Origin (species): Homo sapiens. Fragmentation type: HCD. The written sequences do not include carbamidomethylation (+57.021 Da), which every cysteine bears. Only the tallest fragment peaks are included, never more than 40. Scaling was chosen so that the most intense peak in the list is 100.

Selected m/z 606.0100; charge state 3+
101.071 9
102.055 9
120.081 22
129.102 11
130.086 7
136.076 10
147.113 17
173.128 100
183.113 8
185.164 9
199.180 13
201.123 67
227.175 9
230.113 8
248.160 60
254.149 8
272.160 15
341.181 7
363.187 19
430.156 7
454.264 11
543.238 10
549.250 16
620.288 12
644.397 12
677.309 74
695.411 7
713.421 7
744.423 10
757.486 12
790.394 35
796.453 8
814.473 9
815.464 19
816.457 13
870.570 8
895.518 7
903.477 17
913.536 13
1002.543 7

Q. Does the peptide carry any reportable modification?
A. Yes. Present: deamidation on N16.

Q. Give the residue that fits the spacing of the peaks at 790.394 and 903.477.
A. With a residue mass of 113.084, leucine or isoleucine (L/I) matches the gap of 113.083.

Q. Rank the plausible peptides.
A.
  SIASLLTQVLLGAGEN[Deamidated]TK, 99%

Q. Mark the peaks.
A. 147.113 y1 +K, 248.160 y2 +T, 363.187 y3 +N[Deamidated], 549.250 y5 +GE, 620.288 y6 +A, 677.309 y7 +G, 790.394 y8 +L, 903.477 y9 +L, 1002.543 y10 +V, 201.123 b2 +SI, 272.160 b3 +A, 814.473 b8, 913.536 b9 +V, 129.102 y1-H2O, 130.086 y1-NH3, 183.113 b2-H2O, 254.149 b3-H2O, 341.181 b4-H2O, 454.264 b5-H2O, 796.453 b8-H2O, 895.518 b9-H2O, 173.128 a2, 199.180 LL-CO internal, 227.175 LL internal, 230.113 TQ internal, 101.071 Imm-Q, 102.055 Imm-E

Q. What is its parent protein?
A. Plasma protease C1 inhibitor (SERPING1, P05155), residues 173 to 190.

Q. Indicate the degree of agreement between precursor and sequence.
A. The error is +5.1 ppm relative to the theoretical m/z of 606.0069.

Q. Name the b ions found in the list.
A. b2, b3, b8 and b9.

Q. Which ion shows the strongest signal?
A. Identity of m/z 173.128: a2 - the first 2 residues (SI), charge 1+, minus CO.